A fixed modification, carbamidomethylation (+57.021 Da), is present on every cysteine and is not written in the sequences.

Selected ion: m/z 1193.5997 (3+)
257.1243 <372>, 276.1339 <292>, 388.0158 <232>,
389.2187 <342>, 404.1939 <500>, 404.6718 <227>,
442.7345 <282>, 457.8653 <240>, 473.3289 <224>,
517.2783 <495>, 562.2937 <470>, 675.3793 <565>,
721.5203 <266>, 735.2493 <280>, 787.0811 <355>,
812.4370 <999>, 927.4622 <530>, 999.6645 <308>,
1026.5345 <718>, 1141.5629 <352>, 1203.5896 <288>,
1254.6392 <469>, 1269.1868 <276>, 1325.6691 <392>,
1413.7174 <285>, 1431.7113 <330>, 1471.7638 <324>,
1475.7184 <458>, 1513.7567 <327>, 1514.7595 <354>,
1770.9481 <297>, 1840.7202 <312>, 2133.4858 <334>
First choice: IFQQLSAVCKPGTFLCTNTSALDVDHLASQTR
Confidence: 0.90
Mods: only the fixed ones; Elemental formula: C154H248N44O50S2; Calculated mass: 3577.7657 Da; Bonds covered: 12 of 31; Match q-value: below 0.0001; Protein match: Peroxisomal bifunctional enzyme (ehhadh, A0A8C4NT06); Residues: 388-419; Species: Dicentrarchus labrax
Explained peaks: internal QQ 257.1243; internal FQ 276.1339; b3 389.2187; internal FQQ 404.1939; b4 517.2783; y5 562.2937; y6 675.3793; y7 812.4370; y8 927.4622; y9 1026.5345; y10 1141.5629; y11 1254.6392; y12 1325.6691; b13-NH3 1413.7174; y26(2+) 1431.7113; y14 1513.7567; y14 M+1 1514.7595

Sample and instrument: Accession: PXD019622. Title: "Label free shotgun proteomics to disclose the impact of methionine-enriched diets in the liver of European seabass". The sample under study is from Dicentrarchus labrax. Experimental condition: material: liver; time: 85 days of feeding. Protease for the digest: trypsin. The spectra were recorded on Q Exactive.